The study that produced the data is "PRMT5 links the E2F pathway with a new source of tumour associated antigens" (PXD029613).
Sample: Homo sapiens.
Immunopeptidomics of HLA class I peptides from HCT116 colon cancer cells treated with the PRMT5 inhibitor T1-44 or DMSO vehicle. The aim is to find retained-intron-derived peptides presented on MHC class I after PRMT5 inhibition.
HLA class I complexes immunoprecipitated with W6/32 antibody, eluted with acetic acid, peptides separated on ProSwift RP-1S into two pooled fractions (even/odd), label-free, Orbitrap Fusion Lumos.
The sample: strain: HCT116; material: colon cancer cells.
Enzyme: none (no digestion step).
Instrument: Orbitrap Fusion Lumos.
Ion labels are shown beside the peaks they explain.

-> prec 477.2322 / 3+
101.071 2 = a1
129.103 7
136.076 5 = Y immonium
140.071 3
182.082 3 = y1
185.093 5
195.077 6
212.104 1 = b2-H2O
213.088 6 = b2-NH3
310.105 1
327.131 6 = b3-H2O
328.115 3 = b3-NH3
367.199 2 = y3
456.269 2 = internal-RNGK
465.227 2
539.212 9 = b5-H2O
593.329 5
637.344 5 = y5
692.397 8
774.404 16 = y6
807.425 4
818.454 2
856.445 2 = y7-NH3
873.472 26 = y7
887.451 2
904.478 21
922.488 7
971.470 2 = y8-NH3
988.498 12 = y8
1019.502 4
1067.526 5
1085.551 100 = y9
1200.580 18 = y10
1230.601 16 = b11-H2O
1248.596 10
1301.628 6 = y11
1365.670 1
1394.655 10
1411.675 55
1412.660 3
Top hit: QTDPDVHRNGKY, very high
Mods: none; Mass error: +0.1 ppm; Matched intensity: 60%; Bonds covered: 9 of 11; Protein match: Coiled-coil domain-containing protein 110 (CCDC110, Q8TBZ0); Residues: 270-281; Taxon: Homo sapiens; Order taken from the database: R8-N9, G10-K11